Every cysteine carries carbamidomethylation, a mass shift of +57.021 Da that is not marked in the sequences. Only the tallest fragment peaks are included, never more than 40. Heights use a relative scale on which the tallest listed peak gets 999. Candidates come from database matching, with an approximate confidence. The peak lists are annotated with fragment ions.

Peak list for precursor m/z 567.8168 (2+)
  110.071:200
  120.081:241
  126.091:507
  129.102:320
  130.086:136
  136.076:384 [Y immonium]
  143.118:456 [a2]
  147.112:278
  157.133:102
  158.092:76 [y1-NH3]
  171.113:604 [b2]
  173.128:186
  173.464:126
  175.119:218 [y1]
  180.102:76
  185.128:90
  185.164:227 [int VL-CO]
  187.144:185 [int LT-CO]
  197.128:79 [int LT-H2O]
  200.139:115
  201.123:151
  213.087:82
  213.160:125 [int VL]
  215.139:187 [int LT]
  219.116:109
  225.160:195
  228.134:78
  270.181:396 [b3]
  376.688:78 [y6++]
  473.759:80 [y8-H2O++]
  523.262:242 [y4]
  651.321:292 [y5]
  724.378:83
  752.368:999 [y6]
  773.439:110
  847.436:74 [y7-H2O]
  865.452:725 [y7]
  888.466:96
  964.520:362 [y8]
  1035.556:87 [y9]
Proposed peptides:
#1 VAVLTQYNAR [tentative, 50%]
#2 VAVITQYNAR [tentative, 50%]
These differ only by I and L, which have the same mass.

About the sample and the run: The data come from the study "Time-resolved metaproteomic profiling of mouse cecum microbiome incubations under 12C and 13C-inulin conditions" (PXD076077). Protease for the digest: trypsin. Data were collected with HCD fragmentation on Orbitrap Fusion.